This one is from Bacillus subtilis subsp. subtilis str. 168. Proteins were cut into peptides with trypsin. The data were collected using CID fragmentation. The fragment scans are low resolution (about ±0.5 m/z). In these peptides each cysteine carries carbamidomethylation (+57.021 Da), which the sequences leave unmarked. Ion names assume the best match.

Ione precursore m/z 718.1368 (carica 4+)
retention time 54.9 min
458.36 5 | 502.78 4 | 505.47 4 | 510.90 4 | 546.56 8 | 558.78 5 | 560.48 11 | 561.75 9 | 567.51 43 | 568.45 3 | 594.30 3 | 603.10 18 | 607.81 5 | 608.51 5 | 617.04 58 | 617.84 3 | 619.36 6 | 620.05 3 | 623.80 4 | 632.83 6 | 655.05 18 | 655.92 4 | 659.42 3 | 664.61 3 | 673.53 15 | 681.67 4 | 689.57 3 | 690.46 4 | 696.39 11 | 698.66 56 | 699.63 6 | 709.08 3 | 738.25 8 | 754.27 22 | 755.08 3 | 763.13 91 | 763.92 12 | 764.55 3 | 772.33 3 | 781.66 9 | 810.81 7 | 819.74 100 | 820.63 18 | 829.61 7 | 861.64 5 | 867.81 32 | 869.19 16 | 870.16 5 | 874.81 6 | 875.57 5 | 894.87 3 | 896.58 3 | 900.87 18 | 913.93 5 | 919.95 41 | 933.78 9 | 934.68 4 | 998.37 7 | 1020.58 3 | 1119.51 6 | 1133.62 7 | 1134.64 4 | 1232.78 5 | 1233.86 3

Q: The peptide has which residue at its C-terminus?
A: It is lysine (K).

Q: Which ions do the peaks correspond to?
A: {"y4": 458.36, "y6": 696.39, "y8": 896.58, "y10++": 561.75, "y12++": 655.05, "y13++": 698.66, "y14++": 763.13, "y15++": 819.74, "y16++": 869.19, "y17++": 933.78, "y23+++": 867.81, "y24+++": 900.87, "y25+++": 919.95, "b10": 1133.62, "b10++": 567.51, "b11": 1232.78, "b11++": 617.04, "b12++": 673.53, "b13++": 738.25, "b14++": 781.66, "y14-H2O++ or y14-NH3++": 754.27, "b10 13C": 1134.64, "b11 13C": 1233.86}

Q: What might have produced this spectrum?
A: IGVNSRTFEEVLESADIITVHTPLTK 0.99

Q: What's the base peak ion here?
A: mz=819.74; ion=y15++; description=the last 15 residues (LESADIITVHTPLTK), charge 2+

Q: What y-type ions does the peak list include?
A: y4, y6, y8, y10, y12, y13, y14, y15, y16, y17, y23, y24 and y25.

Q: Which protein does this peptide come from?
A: D-3-phosphoglycerate dehydrogenase (serA, P35136), residues 179 to 204.

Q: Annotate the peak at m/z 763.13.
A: That's y14++ at m/z 763.13, in other words the last 14 residues (ESADIITVHTPLTK), charge 2+.